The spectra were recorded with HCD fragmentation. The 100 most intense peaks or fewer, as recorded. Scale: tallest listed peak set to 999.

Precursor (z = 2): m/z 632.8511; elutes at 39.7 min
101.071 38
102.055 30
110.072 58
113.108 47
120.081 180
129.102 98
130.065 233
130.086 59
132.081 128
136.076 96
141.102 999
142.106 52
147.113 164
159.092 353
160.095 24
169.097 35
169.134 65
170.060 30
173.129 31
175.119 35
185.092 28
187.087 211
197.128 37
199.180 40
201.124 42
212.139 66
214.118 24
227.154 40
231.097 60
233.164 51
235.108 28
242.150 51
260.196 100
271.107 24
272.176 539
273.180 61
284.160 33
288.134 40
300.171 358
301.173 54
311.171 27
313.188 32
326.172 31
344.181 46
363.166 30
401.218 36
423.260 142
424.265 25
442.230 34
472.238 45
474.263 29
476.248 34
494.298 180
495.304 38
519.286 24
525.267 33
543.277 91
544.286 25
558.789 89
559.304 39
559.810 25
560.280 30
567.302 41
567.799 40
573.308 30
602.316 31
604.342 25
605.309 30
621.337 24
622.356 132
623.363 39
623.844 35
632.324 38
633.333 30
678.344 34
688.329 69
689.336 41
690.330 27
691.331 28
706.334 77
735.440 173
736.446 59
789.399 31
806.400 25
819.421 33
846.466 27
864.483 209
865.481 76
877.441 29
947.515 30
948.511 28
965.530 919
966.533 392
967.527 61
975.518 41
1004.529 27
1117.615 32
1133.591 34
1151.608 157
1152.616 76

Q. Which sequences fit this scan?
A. IWTELQAYIK [firm]

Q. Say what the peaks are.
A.
101.07 → immonium Q
102.06 → immonium E
129.10 → y(1)-H2O
130.09 → y(1)-NH3
136.08 → immonium Y
147.11 → y(1)
159.09 → immonium W
160.10 → immonium W 13C
231.10 → int TE
235.11 → int AY
242.15 → int LQ
260.20 → y(2)
272.18 → a(2)
273.18 → a(2) 13C
288.13 → int WT
300.17 → b(2)
301.17 → b(2) 13C
313.19 → int LQA
326.17 → int TEL-H2O
344.18 → int TEL
363.17 → int QAY
401.22 → b(3)
423.26 → y(3)
424.27 → y(3) 13C
442.23 → int ELQA
472.24 → int TELQ
474.26 → y(8)-H2O^2+
476.25 → int LQAY
494.30 → y(4)
495.30 → y(4) 13C
567.30 → y(9)-H2O^2+
567.80 → y(9)-H2O^2+ 13C
622.36 → y(5)
623.36 → y(5) 13C
623.84 → precursor-H2O^2+
735.44 → y(6)
736.45 → y(6) 13C
846.47 → y(7)-H2O
864.48 → y(7)
865.48 → y(7) 13C
947.52 → y(8)-H2O
948.51 → y(8)-H2O 13C
965.53 → y(8)
966.53 → y(8) 13C
967.53 → y(8) 13C2
1133.59 → y(9)-H2O
1151.61 → y(9)
1152.62 → y(9) 13C

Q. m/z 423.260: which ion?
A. The peak at m/z 423.260 is assigned to y(3), which represents the last 3 residues (YIK), charge 1+.

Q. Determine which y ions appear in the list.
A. y1, y2, y3, y4, y5, y6, y7, y8 and y9.

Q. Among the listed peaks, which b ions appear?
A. b2 and b3.

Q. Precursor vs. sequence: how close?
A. The m/z should be 632.8504 in theory, so the error is +1.0 ppm.